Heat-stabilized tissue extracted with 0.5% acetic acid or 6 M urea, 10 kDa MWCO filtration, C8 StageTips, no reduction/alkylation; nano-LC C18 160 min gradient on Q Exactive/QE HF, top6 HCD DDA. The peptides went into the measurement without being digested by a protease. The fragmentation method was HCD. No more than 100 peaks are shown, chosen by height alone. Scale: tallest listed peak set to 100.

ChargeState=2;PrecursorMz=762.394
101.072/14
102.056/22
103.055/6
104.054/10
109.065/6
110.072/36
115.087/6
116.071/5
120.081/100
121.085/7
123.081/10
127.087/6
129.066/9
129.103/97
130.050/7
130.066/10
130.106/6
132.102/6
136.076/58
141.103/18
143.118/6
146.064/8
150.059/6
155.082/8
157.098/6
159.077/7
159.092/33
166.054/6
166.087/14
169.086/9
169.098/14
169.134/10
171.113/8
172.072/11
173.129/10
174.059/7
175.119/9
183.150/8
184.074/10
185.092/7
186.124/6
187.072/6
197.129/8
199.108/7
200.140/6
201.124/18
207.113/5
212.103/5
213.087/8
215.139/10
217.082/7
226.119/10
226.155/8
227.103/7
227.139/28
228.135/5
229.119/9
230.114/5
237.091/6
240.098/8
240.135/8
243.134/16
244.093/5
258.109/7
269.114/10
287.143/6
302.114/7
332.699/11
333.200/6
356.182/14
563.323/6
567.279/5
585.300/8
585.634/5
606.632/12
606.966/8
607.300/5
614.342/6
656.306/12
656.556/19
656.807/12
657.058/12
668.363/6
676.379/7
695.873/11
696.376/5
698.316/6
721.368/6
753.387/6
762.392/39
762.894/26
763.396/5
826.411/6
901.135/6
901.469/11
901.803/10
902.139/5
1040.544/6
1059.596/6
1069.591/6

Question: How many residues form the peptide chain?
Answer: It contains 12 residues.

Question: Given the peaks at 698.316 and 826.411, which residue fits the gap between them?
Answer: The step is 128.095; lysine (K) has residue mass 128.095 and matches it.

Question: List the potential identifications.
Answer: [+42.0106]-ALEQTLKKDWYS - confident, 99%

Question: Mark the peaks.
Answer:
- y2 +YS, 269.114
- y5 +KDW, 698.316
- y6 +K, 826.411
- y8 +TL, 1040.544
- b2 +[+42.0106]-AL, 227.139
- b3 +E, 356.182
- b9, 1069.591
- b5-H2O, 567.279
- precursor-H2O++, 753.387
- precursor++, 762.392
- immonium Q, 101.072
- immonium E, 102.056
- immonium Y, 136.076
- immonium W, 159.092
- precursor++ isotope, 762.894
- precursor++ 2nd isotope, 763.396